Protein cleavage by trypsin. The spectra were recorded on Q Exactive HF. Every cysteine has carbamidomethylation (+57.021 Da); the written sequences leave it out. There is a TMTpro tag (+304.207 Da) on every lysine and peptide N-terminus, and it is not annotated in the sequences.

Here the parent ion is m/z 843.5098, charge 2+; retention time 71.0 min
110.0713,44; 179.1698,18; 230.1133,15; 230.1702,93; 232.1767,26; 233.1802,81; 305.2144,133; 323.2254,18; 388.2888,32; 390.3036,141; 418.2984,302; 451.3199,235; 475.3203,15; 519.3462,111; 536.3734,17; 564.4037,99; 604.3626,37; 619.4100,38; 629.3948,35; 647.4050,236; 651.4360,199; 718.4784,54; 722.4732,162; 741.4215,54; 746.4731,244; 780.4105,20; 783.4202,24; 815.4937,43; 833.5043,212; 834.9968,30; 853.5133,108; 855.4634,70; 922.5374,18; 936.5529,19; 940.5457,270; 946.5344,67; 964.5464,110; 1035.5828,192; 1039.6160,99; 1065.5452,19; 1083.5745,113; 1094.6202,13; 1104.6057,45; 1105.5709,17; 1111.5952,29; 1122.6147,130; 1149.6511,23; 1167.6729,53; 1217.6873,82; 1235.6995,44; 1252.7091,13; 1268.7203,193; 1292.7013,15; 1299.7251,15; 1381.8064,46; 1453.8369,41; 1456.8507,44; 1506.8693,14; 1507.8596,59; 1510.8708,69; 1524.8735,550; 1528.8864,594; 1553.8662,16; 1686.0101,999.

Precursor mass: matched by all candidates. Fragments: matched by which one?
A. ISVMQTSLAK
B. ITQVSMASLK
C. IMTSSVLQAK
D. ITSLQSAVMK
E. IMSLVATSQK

B, ITQVSMASLK. Looking at matched b and y ions, we get 6 for A, 18 for B, 4 for C, 6 for D and 4 for E.

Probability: 0.99
Peak labels: 451.3199 y1 +K, 564.4037 y2 +L, 651.4360 y3 +S, 722.4732 y4 +A, 853.5133 y5 +M, 940.5457 y6 +S, 1039.6160 y7 +V, 1167.6729 y8 +Q, 1268.7203 y9 +T, 418.2984 b1 +I, 519.3462 b2 +T, 647.4050 b3 +Q, 746.4731 b4 +V, 833.5043 b5 +S, 964.5464 b6 +M, 1035.5828 b7 +A, 1122.6147 b8 +S, 1235.6995 b9 +L, 922.5374 y6-H2O, 629.3948 b3-H2O, 815.4937 b5-H2O, 946.5344 b6-H2O, 1104.6057 b8-H2O, 1217.6873 b9-H2O, 390.3036 a1, 619.4100 a3, 718.4784 a4, 936.5529 a6, 1094.6202 a8, 834.9968 p-NH3 2+, 1686.0101 p, 230.1133 int. TQ, 305.2144 cleaved tag